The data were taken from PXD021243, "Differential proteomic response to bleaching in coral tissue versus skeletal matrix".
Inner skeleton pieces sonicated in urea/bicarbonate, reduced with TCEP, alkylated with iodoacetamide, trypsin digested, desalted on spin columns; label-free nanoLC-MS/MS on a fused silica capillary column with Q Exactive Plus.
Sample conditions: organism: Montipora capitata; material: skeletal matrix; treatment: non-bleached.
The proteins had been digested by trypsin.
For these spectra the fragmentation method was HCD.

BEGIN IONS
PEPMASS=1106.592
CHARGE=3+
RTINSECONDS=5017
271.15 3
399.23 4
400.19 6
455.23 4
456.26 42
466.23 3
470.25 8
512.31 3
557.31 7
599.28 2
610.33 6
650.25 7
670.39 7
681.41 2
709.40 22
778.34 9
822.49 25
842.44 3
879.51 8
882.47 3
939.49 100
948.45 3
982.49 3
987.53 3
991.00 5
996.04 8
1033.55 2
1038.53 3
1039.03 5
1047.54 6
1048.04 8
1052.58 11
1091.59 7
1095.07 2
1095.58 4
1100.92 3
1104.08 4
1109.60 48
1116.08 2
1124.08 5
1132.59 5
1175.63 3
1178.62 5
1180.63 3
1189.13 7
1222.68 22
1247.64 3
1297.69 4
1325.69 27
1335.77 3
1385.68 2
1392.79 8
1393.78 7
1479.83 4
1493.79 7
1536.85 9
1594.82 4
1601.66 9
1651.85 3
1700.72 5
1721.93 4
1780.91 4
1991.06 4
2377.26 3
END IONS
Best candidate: WVLVM(ox)IALGVSGSVLVMTFWPAVREDNRR (unlikely); LVPGAGATEIELAKQITTFGEATPGLEQYAIK selected as M+1 (unlikely)
Annotation, taking the likeliest candidate: 1039.03 is y17++ 13C, 1095.58 is y9-NH3, 1038.53 is y17++, 1100.92 is precursor-NH3+++